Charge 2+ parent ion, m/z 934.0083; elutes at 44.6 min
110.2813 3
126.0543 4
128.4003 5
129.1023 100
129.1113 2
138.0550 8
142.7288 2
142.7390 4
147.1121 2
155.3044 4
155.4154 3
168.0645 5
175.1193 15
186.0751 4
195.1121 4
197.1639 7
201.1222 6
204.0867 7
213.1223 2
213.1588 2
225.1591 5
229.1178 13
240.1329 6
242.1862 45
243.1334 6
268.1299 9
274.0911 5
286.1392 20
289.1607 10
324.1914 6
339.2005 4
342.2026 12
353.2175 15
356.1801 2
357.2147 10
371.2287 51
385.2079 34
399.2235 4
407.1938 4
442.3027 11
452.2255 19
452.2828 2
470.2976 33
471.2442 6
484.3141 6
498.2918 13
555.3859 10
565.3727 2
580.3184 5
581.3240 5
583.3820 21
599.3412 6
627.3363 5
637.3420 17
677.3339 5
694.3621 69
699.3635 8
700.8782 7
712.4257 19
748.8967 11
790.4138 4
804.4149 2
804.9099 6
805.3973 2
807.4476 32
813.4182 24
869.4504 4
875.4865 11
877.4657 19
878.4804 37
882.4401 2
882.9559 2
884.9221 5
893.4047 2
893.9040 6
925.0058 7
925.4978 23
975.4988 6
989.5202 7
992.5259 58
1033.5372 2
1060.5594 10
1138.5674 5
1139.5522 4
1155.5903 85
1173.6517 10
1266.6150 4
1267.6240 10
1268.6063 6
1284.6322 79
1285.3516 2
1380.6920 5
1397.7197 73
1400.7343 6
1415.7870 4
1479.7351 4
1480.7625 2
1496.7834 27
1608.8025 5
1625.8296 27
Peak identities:
1155.5903,y_10
1284.6322,y_11
1397.7197,y_12
694.3621,y_6
992.5259,y_9
371.2287,b_3
242.1862,b_2
878.4804,y_8
470.2976,b_4
807.4476,y_7
1496.7834,y_13
1625.8296,y_14
813.4182,y_14++
925.4978,prec-NH3++
583.3820,b_5
452.2255,y_3
712.4257,b_6
877.4657,y_15++
637.3420,y_5
175.1193,y_1
353.2175,b_3-H2O
229.1178,internal-EV
342.2026,internal-EVL
442.3027,a_4
748.8967,y_13++
875.4865,b_7
357.2147,internal-KEV
1173.6517,b_10
555.3859,a_5
289.1607,y_2
1060.5594,b_9
699.3635,y_12++
925.0058,prec-H2O++
201.1222,internal-EV-CO
243.1334,internal-LE
804.9099,y_14-NH3++
471.2442,internal-EVLE
324.1914,internal-EVL-H2O
975.4988,y_9-NH3
1138.5674,y_10-NH3
225.1591,b_2-NH3
1380.6920,y_12-NH3
1608.8025,y_14-NH3
677.3339,y_6-NH3
580.3184,y_4
790.4138,y_7-NH3
339.2005,internal-KEV-H2O
1266.6150,y_11-H2O
1415.7870,b_13
452.2828,b_4-H2O
565.3727,b_5-H2O
804.4149,y_14-H2O++
213.1588,internal-VL
Possible peptides:
  LKEVLEYNAIGGKYNR [0.99]
Modified residues: none
Elemental formula: C84H135N23O25
Precursor error: +1.1 ppm
Share of listed intensity explained: 74%
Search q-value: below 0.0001
Source protein: Farnesyl pyrophosphate synthase (FDPS, P14324)
Protein's organism: Homo sapiens
Order not shown by the fragments: none

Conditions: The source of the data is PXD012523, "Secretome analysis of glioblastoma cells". The sample material stems from Homo sapiens. The study asks which proteins glioblastoma cells secrete under hypoxia in a PERK-dependent way. Conditioned serum-free media from LN308 cells were collected after 72 h under hypoxia or normoxia, with or without the PERK inhibitor GSK2606414, and analysed by label-free shotgun proteomics. Sample conditions: strain: LN308 glioblastoma cell line; material: conditioned medium (secretome); medium: serum-free DMEM; extract: ethanol-precipitated proteins, tryptic digest. For digestion, trypsin was used. Acquired on Q Exactive with HCD.